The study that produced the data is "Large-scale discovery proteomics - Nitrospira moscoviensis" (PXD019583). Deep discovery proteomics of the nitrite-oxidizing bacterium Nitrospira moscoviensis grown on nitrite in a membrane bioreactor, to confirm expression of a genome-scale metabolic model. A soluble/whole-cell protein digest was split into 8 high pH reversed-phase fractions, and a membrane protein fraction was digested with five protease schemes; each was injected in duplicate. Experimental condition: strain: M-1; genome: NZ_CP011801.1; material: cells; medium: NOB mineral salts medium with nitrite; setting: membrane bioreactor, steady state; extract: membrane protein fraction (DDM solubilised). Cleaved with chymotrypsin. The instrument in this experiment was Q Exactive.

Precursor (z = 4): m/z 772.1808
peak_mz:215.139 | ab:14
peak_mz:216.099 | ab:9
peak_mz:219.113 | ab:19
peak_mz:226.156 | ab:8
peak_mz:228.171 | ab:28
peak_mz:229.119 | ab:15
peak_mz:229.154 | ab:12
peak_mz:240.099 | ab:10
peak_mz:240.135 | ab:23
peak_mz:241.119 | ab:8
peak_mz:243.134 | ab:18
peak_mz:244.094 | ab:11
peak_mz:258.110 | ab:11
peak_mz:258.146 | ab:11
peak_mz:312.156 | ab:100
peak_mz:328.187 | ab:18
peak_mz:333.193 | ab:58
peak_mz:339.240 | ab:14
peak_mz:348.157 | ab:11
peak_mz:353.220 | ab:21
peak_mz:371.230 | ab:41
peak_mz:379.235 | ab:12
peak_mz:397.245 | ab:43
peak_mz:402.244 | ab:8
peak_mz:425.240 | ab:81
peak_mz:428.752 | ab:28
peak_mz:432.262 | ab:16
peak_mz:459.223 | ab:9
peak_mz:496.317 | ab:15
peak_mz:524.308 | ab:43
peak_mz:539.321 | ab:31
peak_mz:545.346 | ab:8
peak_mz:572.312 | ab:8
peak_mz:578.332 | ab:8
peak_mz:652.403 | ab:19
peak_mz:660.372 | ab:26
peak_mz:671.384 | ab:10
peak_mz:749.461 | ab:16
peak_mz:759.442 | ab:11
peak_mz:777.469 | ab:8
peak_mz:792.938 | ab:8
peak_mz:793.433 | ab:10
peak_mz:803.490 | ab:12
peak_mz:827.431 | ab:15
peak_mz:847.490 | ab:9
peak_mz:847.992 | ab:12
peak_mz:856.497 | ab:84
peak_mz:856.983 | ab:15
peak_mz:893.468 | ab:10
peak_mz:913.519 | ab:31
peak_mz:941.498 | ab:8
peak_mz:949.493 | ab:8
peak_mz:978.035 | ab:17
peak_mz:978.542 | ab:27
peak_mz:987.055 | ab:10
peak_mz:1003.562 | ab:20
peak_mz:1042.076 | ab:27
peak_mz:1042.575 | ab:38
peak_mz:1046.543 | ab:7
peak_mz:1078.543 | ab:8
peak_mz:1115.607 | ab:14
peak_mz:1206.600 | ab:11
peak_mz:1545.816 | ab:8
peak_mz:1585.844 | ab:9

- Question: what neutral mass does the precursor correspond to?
  3084.694 Da, calculated as (m/z − 1.00728) × 4.

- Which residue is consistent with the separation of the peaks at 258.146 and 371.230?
  The gap equals 113.084 and corresponds to leucine or isoleucine (L/I), which has a residue mass of 113.084.

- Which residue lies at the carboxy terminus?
  Tryptophan, W.

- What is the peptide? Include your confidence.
  * KELPAPIKPRYLFGTNEQFPVDIVKW	near certain

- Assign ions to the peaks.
  312.156: int PVD
856.497: y7
425.240: int PVDI
333.193: y2
524.308: int PVDIV
371.230: b3
1042.575: b18^2 M+1
539.321: b5
913.519: b16^2
228.171: int VK
428.752: y7^2
1042.076: b18^2
978.542: b17^2 M+1
660.372: y5
240.135: b2-18
353.220: b3-18
1003.562: y8
652.403: int PVDIVK
328.187: int VDI
243.134: int EL
978.035: b17^2
432.262: y3
749.461: b7
229.119: int DI
215.139: int EL-28
339.240: int PIK
1115.607: b19^2
379.235: int LPAP
847.992: b15-17^2
258.110: int EQ
759.442: y6
258.146: b2
244.094: int NE
240.099: int EQ-18
216.099: int TN
847.490: b15-18^2
459.223: int FPVD
241.119: b2-17
545.346: y4
777.469: b13^2
226.156: int KP

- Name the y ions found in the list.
  y2, y3, y4, y5, y6, y7 and y8.

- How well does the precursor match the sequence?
  With a calculated m/z of 772.1773, the error comes to +4.5 ppm.